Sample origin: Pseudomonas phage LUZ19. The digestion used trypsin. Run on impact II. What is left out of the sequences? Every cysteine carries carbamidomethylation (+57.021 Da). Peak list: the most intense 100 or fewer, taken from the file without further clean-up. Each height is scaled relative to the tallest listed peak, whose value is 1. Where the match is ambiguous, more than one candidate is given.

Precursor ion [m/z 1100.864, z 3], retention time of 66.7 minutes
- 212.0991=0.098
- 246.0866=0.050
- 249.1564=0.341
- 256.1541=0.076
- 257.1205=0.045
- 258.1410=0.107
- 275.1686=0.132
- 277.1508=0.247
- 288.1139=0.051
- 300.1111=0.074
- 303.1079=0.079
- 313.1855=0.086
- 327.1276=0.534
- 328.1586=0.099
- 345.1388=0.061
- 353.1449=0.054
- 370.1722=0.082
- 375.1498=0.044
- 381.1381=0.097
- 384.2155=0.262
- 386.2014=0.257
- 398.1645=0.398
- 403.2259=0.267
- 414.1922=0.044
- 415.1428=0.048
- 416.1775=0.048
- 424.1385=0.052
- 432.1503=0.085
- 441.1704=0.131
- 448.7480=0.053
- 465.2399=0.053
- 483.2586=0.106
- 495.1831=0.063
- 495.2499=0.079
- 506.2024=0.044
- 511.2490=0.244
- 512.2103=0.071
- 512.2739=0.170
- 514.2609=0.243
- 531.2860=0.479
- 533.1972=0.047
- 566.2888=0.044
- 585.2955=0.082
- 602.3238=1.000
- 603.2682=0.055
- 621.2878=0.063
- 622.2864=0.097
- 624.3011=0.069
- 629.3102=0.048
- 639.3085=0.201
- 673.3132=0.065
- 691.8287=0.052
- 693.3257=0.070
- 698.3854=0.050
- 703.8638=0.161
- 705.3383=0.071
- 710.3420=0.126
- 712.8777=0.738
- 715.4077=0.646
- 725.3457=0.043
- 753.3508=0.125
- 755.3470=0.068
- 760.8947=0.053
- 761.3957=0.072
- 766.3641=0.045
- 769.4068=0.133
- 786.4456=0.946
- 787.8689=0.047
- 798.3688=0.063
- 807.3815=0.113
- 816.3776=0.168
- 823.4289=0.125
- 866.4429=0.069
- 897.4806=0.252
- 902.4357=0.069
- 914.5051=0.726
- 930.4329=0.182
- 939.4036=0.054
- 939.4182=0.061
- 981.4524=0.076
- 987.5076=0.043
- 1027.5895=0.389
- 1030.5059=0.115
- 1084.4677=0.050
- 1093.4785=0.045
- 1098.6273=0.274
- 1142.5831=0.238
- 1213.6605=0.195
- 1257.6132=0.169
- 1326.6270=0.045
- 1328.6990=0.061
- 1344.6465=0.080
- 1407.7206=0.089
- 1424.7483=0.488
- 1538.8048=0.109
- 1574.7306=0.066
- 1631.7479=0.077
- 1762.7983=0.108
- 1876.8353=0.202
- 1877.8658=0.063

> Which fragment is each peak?
y2 +QK: 275.1686
y3 +Q: 403.2259
y4 +Q: 531.2860
y5 +A: 602.3238
y6 +L: 715.4077
y7 +A: 786.4456
y8 +Q: 914.5051
y9 +L: 1027.5895
y10 +A: 1098.6273
y11 +D: 1213.6605
y13 +PN: 1424.7483
y13^2: 712.8777
y14 +N: 1538.8048
b2 +YL: 277.1508
b5 +SQE: 621.2878
b8 +ATH: 930.4329
b10 +VL: 1142.5831
b11 +D: 1257.6132
b11^2: 629.3102
b12 +S: 1344.6465
b14 +TE: 1574.7306
b14^2: 787.8689
b15 +G: 1631.7479
b15^2: 816.3776
b16 +M: 1762.7983
b17 +N: 1876.8353
y2-NH3: 258.1410
y3-NH3: 386.2014
y4-NH3: 514.2609
y5-NH3: 585.2955
y6-NH3: 698.3854
y8-NH3: 897.4806
y13-NH3: 1407.7206
y13-H2O^2: 703.8638
y14-H2O^2: 760.8947
y14-NH3^2: 761.3957
b5-H2O: 603.2682
b12-H2O: 1326.6270
b15-H2O^2: 807.3815
b20-NH3^2: 1093.4785
a2: 249.1564
a8: 902.4357
internal-ALQ: 313.1855
internal-PND: 327.1276
internal-AQQ: 328.1586
internal-SQE: 345.1388
internal-STEG: 375.1498
internal-PNDA: 398.1645
internal-SQEA: 416.1775
internal-NPND: 441.1704
internal-PNDAL: 511.2490
internal-PNDALQ: 639.3085

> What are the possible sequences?
YLSQEATHVLDSTEGMNPNDALQALAQQQK
Confidence: confident, 99%
Lower-ranked matches: none